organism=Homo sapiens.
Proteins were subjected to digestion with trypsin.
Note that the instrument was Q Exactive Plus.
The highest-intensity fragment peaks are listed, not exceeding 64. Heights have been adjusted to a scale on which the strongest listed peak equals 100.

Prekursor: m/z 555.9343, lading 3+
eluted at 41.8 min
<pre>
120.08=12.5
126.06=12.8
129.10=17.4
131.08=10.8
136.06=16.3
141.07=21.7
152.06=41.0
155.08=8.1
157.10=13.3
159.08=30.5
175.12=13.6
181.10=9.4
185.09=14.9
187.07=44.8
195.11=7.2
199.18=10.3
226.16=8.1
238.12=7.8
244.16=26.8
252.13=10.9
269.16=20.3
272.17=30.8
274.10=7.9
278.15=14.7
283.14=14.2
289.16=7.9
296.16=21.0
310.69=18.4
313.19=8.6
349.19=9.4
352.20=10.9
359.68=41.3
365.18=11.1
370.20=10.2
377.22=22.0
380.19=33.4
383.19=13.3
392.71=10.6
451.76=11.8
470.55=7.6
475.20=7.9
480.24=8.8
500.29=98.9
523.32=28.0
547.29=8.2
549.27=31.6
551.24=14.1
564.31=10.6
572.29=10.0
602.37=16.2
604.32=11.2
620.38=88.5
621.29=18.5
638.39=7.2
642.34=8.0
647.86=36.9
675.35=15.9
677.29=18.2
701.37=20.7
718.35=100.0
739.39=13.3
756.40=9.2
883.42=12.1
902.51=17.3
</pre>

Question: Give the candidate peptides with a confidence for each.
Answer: GESPPTPPGQPPIS(+79.97)PK
Est. probability: 0.99

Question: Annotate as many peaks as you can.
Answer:
129.10 y1-H2O
155.08 internal-PG
157.10 y3-H3PO4 2+
159.08 a2
185.09 internal-SP
187.07 b2
195.11 internal-PP
226.16 y2-H2O
244.16 y2
252.13 internal-PPG
274.10 b3
278.15 internal-PPT-H2O
283.14 internal-PGQ
296.16 internal-PPT
310.69 y6-H3PO4 2+
313.19 y3-H3PO4
359.68 y6 2+
380.19 internal-PPGQ
383.19 internal-SPPT
451.76 y9-H3PO4 2+
475.20 internal-PPIS(+79.97)
500.29 y10-H3PO4 2+
523.32 y5-H3PO4
547.29 internal-PPTPPG
549.27 y10 2+
551.24 b6-H2O
620.38 y6-H3PO4
647.86 y13-H3PO4 2+
718.35 y6
902.51 y9-H3PO4

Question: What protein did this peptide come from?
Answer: Phosphatidylinositol 3,4,5-trisphosphate 5-phosphatase 1 (INPP5D, Q92835), residues 958 to 973.

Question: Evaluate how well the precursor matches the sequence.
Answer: That is an error of 0.0 ppm, since the calculated m/z is 555.9343.

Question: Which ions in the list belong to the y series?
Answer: y2, y6 and y10.